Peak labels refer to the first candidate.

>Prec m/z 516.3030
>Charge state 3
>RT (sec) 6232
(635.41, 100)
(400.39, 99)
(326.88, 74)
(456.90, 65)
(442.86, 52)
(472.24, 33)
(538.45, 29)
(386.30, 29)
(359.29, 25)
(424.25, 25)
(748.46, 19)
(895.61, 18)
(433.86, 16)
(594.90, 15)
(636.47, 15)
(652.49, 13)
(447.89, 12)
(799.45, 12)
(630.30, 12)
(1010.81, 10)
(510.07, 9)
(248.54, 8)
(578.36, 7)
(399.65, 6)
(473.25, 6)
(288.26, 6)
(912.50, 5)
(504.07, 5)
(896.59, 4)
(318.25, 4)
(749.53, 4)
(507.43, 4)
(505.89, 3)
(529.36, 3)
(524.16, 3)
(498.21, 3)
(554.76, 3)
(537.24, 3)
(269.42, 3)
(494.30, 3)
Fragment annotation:
288.26: y2 +LR
359.29: y3 +A
472.24: y4 +L
635.41: y5 +Y
318.25: y5++
748.46: y6 +I
895.61: y7 +F
505.89: y8++ +D
424.25: b2 +(+229.16)-GH
537.24: b3 +I
269.42: b3++
652.49: b4 +D
326.88: b4++
799.45: b5 +F
400.39: b5++
912.50: b6 +I
456.90: b6++
538.45: b7++ +Y
594.90: b8++ +L
630.30: b9++ +A
447.89: b6-H2O++
529.36: b7-H2O++
473.25: y4 M+1
636.47: y5 M+1
749.53: y6 M+1
896.59: y7 M+1
Putative IDs:
* (+229.16)-GHIDFIYLALR 99%
Modifications: a TMT 6/10/11-plex tag on the N-terminus | Matched intensity: 79% | Bonds covered: 8 of 10 | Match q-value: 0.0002 | Taxon: Homo sapiens | Precursor neutral mass: 1545.887 Da | Order not fixed by the main ion series: G1-H2, L10-R11

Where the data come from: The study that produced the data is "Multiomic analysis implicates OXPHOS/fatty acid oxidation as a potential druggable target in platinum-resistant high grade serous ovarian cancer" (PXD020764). Derived from Homo sapiens. Experimental condition: material: cells; health: high grade serous ovarian cancer; extract: acetyl-lysine peptide enrichment (acetylome); multiplexed conditions: cell line pairs (platinum-sensitive and resistant), carboplatin 8 h, 24 h or vehicle, plus bridge channel. Digestion: trypsin. The measurements used Orbitrap Fusion as the mass spectrometer and CID for fragmentation. Low-resolution MS/MS; allow 0.5 m/z on fragment masses.